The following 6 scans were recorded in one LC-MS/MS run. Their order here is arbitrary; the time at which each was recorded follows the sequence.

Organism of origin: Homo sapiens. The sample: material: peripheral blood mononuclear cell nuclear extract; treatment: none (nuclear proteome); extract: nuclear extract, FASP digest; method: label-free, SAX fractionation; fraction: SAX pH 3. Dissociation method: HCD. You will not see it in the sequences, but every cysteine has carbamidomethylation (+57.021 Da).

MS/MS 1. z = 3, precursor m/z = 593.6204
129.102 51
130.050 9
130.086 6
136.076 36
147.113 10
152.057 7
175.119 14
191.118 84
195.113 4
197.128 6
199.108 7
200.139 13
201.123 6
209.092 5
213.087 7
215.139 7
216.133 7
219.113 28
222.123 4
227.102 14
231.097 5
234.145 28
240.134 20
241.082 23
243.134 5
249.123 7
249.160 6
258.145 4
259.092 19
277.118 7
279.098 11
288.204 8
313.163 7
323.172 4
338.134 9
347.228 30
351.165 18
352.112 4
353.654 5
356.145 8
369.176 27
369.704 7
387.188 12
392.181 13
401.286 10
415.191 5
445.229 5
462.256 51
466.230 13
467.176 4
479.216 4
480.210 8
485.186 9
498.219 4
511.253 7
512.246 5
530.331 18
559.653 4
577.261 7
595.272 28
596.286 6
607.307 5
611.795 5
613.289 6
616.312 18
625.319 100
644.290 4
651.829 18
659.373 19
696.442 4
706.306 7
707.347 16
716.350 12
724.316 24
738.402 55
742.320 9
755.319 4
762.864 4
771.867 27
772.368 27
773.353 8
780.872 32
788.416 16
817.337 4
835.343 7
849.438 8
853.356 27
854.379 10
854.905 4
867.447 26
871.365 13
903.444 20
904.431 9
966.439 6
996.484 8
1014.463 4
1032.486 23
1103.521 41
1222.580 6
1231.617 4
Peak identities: y1 = 175.119; y2 = 288.204; y3 = 401.286; y4 = 530.331; y5 = 659.373; y6 = 788.416; y7 = 903.444; y8 = 1032.486; y9 = 1103.521; y10 = 1231.617; y10^2 = 616.312; y11^2 = 651.829; y12^2 = 716.350; y13^2 = 780.872; b2 = 219.113; y10-H2O^2 = 607.307; y12-H2O^2 = 707.347; y13-H2O^2 = 771.867; y13-NH3^2 = 772.368; a2 = 191.118
Proposed peptide: AFEEAKAEDEEELLR
Confidence in the match: confident
Also possible: none in contention
RT (min): 71.4

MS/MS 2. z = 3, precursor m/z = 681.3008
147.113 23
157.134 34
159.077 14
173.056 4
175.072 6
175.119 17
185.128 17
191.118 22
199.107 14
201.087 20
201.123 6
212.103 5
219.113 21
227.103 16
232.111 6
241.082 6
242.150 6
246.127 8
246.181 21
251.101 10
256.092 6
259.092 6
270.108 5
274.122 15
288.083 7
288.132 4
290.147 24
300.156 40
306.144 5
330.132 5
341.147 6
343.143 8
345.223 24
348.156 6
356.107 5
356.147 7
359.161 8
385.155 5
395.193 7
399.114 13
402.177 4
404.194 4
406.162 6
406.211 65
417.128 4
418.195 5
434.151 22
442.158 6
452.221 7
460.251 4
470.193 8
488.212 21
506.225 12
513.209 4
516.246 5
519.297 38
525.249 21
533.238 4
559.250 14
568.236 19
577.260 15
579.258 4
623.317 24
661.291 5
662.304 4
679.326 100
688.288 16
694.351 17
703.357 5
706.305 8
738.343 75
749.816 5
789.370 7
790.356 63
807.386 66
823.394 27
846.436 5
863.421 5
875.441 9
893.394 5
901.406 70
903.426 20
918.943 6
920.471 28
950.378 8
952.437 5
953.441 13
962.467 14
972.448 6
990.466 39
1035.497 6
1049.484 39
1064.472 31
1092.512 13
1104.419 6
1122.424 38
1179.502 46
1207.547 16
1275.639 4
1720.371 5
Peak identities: y1 = 147.113; y2 = 246.181; y3 = 406.211; y4 = 519.297; y5 = 679.326; y6 = 807.386; y6^2 = 404.194; y7 = 920.471; y8 = 1035.497; y9 = 1092.512; y10 = 1207.547; b2 = 219.113; b3 = 306.144; b5 = 506.225; b6 = 577.260; b7 = 706.305; b9 = 950.378; b11 = 1122.424; y5-NH3 = 662.304; y6-NH3 = 790.356; y7-NH3^2 = 452.221; b3-H2O = 288.132; b5-H2O = 488.212; b6-H2O = 559.250; b7-H2O = 688.288; b11-H2O = 1104.419; a2 = 191.118; int AS = 159.077; int DG = 173.056; int AE = 201.087; int EE-H2O = 241.082; int LQ = 242.150; int CL-CO = 246.127; int EE = 259.092; int CL = 274.122; int DGD = 288.083; int EAE = 330.132; int EDGD = 417.128; int CLC = 434.151
Proposed peptide: FASAEAEEDGDLQCLCVK
Confidence in the match: confident
Also possible: none in contention
RT (min): 99.0

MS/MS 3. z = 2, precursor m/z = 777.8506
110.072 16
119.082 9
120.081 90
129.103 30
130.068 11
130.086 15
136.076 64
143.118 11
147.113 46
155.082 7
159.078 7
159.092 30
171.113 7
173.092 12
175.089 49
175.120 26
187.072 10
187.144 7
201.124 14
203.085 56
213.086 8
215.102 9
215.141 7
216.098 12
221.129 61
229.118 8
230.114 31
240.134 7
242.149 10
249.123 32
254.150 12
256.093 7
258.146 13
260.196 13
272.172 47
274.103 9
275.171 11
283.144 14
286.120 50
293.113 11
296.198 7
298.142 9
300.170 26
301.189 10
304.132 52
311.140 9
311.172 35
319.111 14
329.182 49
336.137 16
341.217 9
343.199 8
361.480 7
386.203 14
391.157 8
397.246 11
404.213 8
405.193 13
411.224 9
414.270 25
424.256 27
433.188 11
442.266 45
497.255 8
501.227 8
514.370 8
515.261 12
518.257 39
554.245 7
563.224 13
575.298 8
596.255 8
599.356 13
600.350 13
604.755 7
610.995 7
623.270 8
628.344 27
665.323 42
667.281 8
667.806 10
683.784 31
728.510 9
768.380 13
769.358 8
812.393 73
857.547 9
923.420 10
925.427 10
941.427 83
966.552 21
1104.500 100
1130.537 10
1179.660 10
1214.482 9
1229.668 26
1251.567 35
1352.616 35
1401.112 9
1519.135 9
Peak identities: y1 = 147.113; y2 = 275.171; y3 = 404.213; y4 = 518.257; y5 = 665.323; y6 = 812.393; y7 = 941.427; y8 = 1104.500; y9 = 1251.567; y10 = 1352.616; b2 = 203.085; b3 = 304.132; y1-H2O = 129.103; y1-NH3 = 130.086; y2-NH3 = 258.146; y3-H2O = 386.203; y4-NH3 = 501.227; y7-H2O = 923.420; y10-H2O^2 = 667.806; b3-H2O = 286.120; b4-H2O = 433.188; b5-H2O = 596.255; a2 = 175.089; int AT-H2O = 155.082; int AT = 173.092; int TF-CO = 221.129; int TF = 249.123; int FY-CO = 283.144; int YE = 293.113; int FY = 311.140; int FNE = 391.157; Imm-F = 120.081; Imm-Y = 136.076
Proposed peptide: MATFYEFFNEQK
Confidence in the match: confident
Also possible: none in contention
RT (min): 169.6

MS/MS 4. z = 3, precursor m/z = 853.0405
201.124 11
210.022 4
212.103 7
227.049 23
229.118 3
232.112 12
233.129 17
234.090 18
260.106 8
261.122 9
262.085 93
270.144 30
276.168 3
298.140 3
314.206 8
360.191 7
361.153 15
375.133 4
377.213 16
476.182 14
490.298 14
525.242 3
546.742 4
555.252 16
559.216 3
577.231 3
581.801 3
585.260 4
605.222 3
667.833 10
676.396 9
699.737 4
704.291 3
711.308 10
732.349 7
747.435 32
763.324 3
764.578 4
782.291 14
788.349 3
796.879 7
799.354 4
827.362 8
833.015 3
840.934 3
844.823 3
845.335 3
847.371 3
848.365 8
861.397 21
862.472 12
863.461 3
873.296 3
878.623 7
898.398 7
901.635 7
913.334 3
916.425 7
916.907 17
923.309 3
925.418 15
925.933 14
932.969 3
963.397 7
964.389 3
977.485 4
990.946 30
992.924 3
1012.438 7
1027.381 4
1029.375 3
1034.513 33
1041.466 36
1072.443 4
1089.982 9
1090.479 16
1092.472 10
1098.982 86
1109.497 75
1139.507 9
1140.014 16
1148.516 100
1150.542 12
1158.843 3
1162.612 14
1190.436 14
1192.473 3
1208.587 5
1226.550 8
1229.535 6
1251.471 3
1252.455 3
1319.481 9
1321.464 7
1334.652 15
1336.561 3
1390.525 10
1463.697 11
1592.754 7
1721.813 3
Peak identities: y2 = 276.168; y3 = 377.213; y4 = 490.298; y6 = 676.396; y7 = 747.435; y8 = 862.472; y9 = 977.485; y10 = 1034.513; y11 = 1162.612; y11^2 = 581.801; y13 = 1334.652; y13^2 = 667.833; y14 = 1463.697; y14^2 = 732.349; y15 = 1592.754; y15^2 = 796.879; y16 = 1721.813; y16^2 = 861.397; y17^2 = 925.418; y18^2 = 990.946; y19^2 = 1041.466; y20^2 = 1098.982; y21^2 = 1148.516; b2 = 262.085; b3 = 361.153; b4 = 476.182; b5 = 577.231; y3-NH3 = 360.191; y15-NH3^2 = 788.349; y17-H2O^2 = 916.425; y17-NH3^2 = 916.907; y20-H2O^2 = 1089.982; y20-NH3^2 = 1090.479; y21-H2O^2 = 1139.507; y21-NH3^2 = 1140.014; b5-H2O = 559.216; b14-NH3^2 = 782.291; a2 = 234.090; p-NH3^3 = 847.371; int CV-CO = 232.112; int CV = 260.106; int VLT = 314.206; int CVD = 375.133
Proposed peptide: TCVDTMQEEEGDKGDDASVLTTR
Confidence in the match: confident
Also possible: none in contention
RT (min): 60.5

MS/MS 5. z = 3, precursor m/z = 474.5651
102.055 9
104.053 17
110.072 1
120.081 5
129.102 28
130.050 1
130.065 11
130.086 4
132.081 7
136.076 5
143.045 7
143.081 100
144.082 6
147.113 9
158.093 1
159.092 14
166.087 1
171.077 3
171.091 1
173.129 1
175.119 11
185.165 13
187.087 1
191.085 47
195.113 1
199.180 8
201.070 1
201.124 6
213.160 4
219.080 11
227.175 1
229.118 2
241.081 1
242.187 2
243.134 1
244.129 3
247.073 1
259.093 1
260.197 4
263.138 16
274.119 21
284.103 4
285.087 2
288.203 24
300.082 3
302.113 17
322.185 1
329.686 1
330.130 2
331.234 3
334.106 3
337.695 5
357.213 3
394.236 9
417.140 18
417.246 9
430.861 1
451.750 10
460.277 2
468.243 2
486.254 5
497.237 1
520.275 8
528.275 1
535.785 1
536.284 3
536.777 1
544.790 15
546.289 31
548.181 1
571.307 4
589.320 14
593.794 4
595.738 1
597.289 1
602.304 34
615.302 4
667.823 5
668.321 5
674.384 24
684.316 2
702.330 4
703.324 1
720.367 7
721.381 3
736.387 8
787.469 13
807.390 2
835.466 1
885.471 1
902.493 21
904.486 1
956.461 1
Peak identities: y1 = 175.119; y2 = 288.203; y3 = 417.246; y4 = 546.289; y5 = 674.384; y5^2 = 337.695; y6 = 787.469; y6^2 = 394.236; y7 = 902.493; y7^2 = 451.750; y8^2 = 544.790; y9^2 = 602.304; y10^2 = 667.823; b2 = 219.080; b3 = 334.106; y1-NH3 = 158.093; y4-H2O = 528.275; y7-NH3 = 885.471; y8-H2O^2 = 535.785; y9-NH3^2 = 593.794; b2-H2O = 201.070; a2 = 191.085; int DL-CO = 201.124; int DL = 229.118; int EE-H2O = 241.081; int LK = 242.187; int EL = 243.134; int MD = 247.073; int EE = 259.093; int DW-CO = 274.119; int DW = 302.113; int DLK = 357.213; int DWD = 417.140; int DLKE = 486.254; int MDWD = 548.181; Imm-E = 102.055; Imm-M = 104.053; Imm-W = 159.092; y10^2+i = 668.321
Proposed peptide: SMDWDLKEELR
Confidence in the match: confident
Also possible: none in contention
RT (min): 93.5

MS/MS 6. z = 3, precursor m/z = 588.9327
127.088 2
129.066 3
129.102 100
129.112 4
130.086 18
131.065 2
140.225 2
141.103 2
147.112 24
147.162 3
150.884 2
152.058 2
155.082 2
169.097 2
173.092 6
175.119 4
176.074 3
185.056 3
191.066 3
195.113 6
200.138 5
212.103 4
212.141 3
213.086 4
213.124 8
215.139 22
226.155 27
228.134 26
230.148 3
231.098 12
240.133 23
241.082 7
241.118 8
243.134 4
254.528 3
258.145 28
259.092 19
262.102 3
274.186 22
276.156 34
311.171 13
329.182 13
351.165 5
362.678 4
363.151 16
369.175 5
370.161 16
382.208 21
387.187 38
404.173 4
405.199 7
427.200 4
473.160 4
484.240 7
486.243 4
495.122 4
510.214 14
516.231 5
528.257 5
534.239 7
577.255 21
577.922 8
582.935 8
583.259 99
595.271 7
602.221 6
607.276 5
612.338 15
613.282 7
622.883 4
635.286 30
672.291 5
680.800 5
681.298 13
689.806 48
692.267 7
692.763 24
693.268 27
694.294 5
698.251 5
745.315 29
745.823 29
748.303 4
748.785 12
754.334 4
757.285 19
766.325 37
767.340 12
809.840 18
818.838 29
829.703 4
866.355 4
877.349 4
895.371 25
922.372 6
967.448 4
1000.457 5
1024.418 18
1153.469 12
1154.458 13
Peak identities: y1 = 147.112; y2 = 276.156; y3 = 405.199; y4 = 534.239; y5 = 635.286; y6 = 766.325; y7 = 895.371; y8 = 1024.418; y9 = 1153.469; y11^2 = 689.806; y12^2 = 754.334; y13^2 = 818.838; b2 = 258.145; b3 = 387.187; b4 = 484.240; b5 = 612.338; b11^2 = 680.800; b12^2 = 745.315; b13^2 = 809.840; y1-H2O = 129.102; y1-NH3 = 130.086; y4-H2O = 516.231; y7-H2O = 877.349; y11-NH3^2 = 681.298; y12-NH3^2 = 745.823; b2-H2O = 240.133; b2-NH3 = 241.118; b3-H2O = 369.175; b3-NH3 = 370.161; b6-NH3^2 = 362.678; b7-NH3^2 = 427.200; b10-H2O^2 = 607.276; b11-NH3^2 = 672.291; a2 = 230.148; p-H2O^3 = 582.935; p-NH3^3 = 583.259; int TE-H2O = 213.086; int PK = 226.155; int TE = 231.098; int EE-H2O = 241.082; int EE = 259.092; int PKEEE = 613.282
Proposed peptide: KEEPKEEEMTEEEK
Confidence in the match: confident
Also possible: none in contention
RT (min): 14.5